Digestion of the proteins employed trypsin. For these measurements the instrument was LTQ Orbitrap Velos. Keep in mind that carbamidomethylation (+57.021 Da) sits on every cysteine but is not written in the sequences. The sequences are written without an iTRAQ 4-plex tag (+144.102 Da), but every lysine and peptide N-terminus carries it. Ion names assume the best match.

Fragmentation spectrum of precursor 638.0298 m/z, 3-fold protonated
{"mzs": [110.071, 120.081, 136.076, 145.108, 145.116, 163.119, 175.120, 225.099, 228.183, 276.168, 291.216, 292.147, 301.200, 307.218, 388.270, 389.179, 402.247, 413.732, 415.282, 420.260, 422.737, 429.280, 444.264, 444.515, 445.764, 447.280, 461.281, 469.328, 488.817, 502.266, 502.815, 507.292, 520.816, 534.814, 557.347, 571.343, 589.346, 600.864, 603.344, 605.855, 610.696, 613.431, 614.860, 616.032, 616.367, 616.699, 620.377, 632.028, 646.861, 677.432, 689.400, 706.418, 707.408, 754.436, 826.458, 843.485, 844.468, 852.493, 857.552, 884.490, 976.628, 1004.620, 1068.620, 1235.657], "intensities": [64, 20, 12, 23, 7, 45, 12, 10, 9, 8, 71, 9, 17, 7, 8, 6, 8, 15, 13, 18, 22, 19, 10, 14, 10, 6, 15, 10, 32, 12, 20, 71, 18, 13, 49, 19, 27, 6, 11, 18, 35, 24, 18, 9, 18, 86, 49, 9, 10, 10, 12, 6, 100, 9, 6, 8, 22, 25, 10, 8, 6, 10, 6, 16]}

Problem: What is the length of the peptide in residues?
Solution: Its length is 12 residues.

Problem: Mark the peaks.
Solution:
  291.216 y1
  420.260 y2
  507.292 y3
  620.377 y4
  707.408 y5
  844.468 y6
  422.737 y6^2
  1235.657 y9
  754.436 y10^2
  292.147 b1
  677.432 b3
  461.281 b5^2
  1068.620 b6
  534.814 b6^2
  603.344 b7^2
  646.861 b8^2
  402.247 y2-H2O
  689.400 y5-H2O
  826.458 y6-H2O
  413.732 y6-H2O^2
  613.431 b3-CH4SO
  857.552 b5-CH4SO
  1004.620 b6-CH4SO
  616.699 precursor-CH4SO^3
  632.028 precursor-H2O^3
  225.099 HS internal
  110.071 H immonium
  120.081 F immonium

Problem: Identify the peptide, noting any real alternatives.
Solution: M(ox)IKPFFHSLSEK [0.99]